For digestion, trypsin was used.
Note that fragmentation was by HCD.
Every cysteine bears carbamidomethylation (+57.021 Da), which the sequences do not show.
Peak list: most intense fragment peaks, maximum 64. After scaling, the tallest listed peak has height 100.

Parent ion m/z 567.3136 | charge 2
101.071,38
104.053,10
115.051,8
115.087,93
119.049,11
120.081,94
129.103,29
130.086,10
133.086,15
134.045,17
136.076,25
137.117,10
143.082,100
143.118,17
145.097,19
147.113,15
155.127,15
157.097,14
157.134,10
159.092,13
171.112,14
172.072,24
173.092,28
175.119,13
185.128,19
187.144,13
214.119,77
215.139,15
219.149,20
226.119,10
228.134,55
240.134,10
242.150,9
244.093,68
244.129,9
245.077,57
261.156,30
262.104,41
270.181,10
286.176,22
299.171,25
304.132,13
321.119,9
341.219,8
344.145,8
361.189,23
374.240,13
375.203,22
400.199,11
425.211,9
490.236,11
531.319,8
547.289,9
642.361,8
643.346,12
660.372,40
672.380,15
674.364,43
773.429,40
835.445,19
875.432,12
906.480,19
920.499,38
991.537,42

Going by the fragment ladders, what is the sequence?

Converting the precursor at m/z 567.3136 (2+) to neutral mass gives 1132.613 Da.

Reading the y ions from the C-terminus, with water plus a proton (19.018) as the start:
y1 147.113: +128.095 = K
y2 261.156: +114.043 = N
y3 374.240: +113.084 = L/I
y5 674.364: +300.124 = a gap (could be H + Y, or N + W, in either order)
y6 773.429: +99.065 = V
y7 920.499: +147.070 = F
y8 991.537: +71.038 = A
Delta mass, final y ion to intact peptide (MH+): 142.08 = a gap consistent with A + A

b series, N-terminal end first, starting from the mass of a proton (1.007):
b? 143.082: +142.075 = a gap consistent with A + A
b? 214.119: +71.037 = A
b? 361.189: +147.070 = F

Together the steps give [gap 142.075]AFV[gap 300.124]LNK, with each open stretch written as its mass. L = Leu or Ile.

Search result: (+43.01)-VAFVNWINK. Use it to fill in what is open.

(+43.01)-V weighs 142.074, for the gap of 142.075.
NW weighs 300.122, for the gap of 300.124.
The peptide's calculated mass is 1132.603 Da.

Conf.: fairly high, 90%
Fragment matches: {"b1": 143.082, "imm. F": 120.081, "a1": 115.087, "b2": 214.119, "internal IN": 228.134, "y5": 674.364, "y8": 991.537, "y6": 773.429, "y7": 920.499, "y2": 261.156, "y1-18": 129.103, "b3": 361.189, "y1": 147.113, "imm. W": 159.092, "y3": 374.240, "internal VNW": 400.199, "y1-17": 130.086, "y2-17": 244.129}